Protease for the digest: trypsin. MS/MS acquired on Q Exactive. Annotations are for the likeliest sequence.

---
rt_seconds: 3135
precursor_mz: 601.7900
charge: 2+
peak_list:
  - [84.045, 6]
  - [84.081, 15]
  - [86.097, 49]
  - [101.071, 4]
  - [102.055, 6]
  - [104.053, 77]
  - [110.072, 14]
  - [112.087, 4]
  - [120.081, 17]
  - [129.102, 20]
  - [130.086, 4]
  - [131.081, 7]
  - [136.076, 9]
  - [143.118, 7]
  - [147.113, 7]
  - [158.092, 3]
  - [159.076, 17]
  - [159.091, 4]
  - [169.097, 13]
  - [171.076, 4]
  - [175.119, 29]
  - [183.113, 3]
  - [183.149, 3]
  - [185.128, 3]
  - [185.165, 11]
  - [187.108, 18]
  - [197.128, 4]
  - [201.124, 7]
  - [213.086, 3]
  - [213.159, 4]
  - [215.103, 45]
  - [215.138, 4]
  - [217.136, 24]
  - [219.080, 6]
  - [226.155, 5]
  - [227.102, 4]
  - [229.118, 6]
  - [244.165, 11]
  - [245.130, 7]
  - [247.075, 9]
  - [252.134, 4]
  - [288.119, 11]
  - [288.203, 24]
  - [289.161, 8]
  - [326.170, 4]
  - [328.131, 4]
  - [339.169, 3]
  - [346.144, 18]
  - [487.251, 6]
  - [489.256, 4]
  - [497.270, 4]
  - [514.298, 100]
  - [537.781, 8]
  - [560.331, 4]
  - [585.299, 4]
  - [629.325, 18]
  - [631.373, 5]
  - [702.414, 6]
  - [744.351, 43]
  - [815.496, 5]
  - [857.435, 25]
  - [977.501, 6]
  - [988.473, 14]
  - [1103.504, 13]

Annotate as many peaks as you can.
mz,ion
175.119,y1
288.203,y2
514.298,y4
629.325,y5
744.351,y6
857.435,y7
988.473,y8
1103.504,y9
215.103,b2
346.144,b3
158.092,y1-NH3
497.270,y4-NH3
328.131,b3-H2O
187.108,a2
201.124,int. LD-CO
213.086,int. DP
217.136,int. ML-CO
219.080,int. DM-CO
227.102,int. PE
229.118,int. LD
245.130,int. ML
247.075,int. DM
84.045,E-H2O immonium
86.097,L/I immonium
102.055,E immonium
104.053,M immonium
112.087,R-NH3 immonium

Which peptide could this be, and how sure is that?
VDMLDDPELR
Conf.: confident

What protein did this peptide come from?
Elongation factor Tu 2 (tuf2, Q1D776), residues 138 to 147 (not unique: other genes encoding it, 1).

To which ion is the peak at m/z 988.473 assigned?
The signal at m/z 988.473 corresponds to y8, namely the last 8 residues (MLDDPELR), charge 1+.